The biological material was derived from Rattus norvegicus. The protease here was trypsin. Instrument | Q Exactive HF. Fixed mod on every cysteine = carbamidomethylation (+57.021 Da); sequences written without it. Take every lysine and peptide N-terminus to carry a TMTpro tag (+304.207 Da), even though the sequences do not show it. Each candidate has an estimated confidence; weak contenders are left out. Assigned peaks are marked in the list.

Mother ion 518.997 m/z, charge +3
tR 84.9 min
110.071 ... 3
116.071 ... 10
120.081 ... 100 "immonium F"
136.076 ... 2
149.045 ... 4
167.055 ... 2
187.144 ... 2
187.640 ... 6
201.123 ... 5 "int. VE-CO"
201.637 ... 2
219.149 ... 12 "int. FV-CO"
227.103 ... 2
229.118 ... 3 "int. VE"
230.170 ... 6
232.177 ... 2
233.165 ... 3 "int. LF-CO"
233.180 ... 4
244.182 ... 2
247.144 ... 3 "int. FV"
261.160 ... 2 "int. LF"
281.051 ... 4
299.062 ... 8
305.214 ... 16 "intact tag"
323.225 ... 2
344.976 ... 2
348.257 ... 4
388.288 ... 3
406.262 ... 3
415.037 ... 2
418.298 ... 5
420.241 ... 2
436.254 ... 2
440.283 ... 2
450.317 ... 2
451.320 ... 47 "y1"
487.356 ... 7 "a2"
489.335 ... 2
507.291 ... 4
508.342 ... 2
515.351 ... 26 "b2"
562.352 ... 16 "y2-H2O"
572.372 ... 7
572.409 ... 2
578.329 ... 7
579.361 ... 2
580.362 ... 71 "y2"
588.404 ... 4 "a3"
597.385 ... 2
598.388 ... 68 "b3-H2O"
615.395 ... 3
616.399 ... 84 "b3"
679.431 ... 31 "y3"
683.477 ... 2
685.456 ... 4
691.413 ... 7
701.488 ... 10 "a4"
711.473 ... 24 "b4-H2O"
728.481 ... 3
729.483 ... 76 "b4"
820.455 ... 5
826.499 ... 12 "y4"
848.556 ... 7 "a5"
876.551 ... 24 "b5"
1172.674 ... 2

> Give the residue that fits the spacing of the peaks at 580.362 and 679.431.
That is a gap of 99.069, so it matches valine (V) (residue mass 99.068).

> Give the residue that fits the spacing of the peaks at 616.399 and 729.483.
The gap amounts to 113.084; the matching residue is leucine or isoleucine (L/I) at residue mass 113.084.

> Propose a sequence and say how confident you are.
PITLFVEK, 98%

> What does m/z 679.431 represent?
The peak at m/z 679.431 comes from y3, that is, the last 3 residues (VEK), charge 1+.